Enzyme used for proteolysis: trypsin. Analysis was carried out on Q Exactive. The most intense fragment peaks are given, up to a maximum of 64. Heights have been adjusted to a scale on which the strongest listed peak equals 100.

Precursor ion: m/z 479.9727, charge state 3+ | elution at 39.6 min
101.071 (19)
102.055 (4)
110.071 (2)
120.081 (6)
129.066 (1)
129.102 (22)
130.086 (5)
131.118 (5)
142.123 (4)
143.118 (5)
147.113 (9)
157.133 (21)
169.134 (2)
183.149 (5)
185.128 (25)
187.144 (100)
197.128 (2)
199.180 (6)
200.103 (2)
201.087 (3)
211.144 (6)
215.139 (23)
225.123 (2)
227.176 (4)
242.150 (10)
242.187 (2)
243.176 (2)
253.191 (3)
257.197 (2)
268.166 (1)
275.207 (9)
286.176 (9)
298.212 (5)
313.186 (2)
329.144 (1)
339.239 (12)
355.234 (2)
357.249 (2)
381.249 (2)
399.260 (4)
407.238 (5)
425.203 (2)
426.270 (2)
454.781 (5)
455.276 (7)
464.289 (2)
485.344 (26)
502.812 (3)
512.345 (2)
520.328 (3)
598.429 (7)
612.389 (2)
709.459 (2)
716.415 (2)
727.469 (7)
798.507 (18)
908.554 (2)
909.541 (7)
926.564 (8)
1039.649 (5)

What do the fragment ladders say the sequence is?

The neutral mass is 1436.896 Da for the 3+ precursor at m/z 479.9727.

The y-ion series, read from the C-terminus, with a start of 19.018 (water plus a proton):
y1 147.113: +128.095 = K
y2 275.207: +128.094 = K
y4 485.344: +210.137 = a gap that may be L/I + P (this step gives no order)
y5 598.429: +113.085 = L/I
y6 727.469: +129.040 = E
y7 798.507: +71.038 = A
y8 926.564: +128.057 = Q
y9 1039.649: +113.085 = L/I
MH+ minus the last y ion: 398.25 = an unassigned stretch

b series from the N-terminal end, starting value H+ (1.007):
b2 215.139: +214.132 = a gap that may be L/I + T (this step gives no order)
b3 286.176: +71.037 = A
b4 399.260: +113.084 = L/I
b5 512.345: +113.085 = L/I

Partial sequence: <gap 214.132>ALLQAEL<gap 210.137>KK. Leu and Ile weigh the same, so both are written L.

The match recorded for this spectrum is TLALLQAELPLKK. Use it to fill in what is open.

Gap 214.132 -> TL (214.132)
Gap 210.137 -> PL (210.137)
Its calculated mass is 1436.897 Da, and the precursor gives 1436.896.

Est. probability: 99%
Matched peaks: 101.071 immonium Q, 102.055 immonium E, 129.102 y1-H2O, 130.086 y1-NH3, 147.113 y1, 157.133 int(LA-CO), 183.149 int(LP-CO), 185.128 int(LA), 187.144 a2, 197.128 b2-H2O, 199.180 int(LL-CO), 200.103 int(QA), 201.087 int(AE), 211.144 int(LP), 215.139 b2, 227.176 int(LL), 242.150 int(LQ), 242.187 int(LK), 243.176 y4(2+), 257.197 y2-H2O, 268.166 b3-H2O, 275.207 y2, 286.176 b3, 298.212 int(LAL), 313.186 int(LQA), 329.144 int(QAE), 339.239 int(PLK), 355.234 y6-H2O(2+), 381.249 b4-H2O, 399.260 b4, 426.270 int(ALLQ), 454.781 y8-H2O(2+), 455.276 y8-NH3(2+), 485.344 y4, 512.345 b5, 520.328 y9(2+), 598.429 y5, 612.389 y11(2+), 709.459 y6-H2O, 727.469 y6, 798.507 y7, 908.554 y8-H2O, 909.541 y8-NH3, 926.564 y8, 1039.649 y9